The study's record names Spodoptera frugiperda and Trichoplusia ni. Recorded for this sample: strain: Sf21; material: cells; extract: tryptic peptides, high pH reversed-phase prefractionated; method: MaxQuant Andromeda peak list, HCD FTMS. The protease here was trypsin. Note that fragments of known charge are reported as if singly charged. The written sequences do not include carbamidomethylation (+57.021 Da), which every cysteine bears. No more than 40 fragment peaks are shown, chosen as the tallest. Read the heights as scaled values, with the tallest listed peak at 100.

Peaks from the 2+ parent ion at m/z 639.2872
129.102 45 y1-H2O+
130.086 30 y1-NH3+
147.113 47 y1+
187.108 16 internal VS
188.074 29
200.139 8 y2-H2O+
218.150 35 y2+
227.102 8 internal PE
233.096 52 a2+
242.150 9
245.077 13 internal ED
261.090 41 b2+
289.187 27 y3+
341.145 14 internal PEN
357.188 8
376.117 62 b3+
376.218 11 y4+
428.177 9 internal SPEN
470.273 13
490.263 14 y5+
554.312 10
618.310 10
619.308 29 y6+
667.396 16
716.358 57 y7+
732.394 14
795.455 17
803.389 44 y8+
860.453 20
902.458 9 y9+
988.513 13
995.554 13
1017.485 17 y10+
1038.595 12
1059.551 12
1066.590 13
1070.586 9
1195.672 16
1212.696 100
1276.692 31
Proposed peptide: MEDVSPENSAAK
Match probability: 99%
Mods: none; Chemical formula: C51H84N14O22S; Calculated mass: 1276.5605 Da; Error: -0.5 ppm; Intensity explained: 62%; Bonds covered: 10 of 11; From protein: SFRICE_000445 (LOC118262710, A0A2H1WSU8); Protein positions: 97-108; Protein's organism: Spodoptera frugiperda; Residues whose order the peaks leave open: M1-E2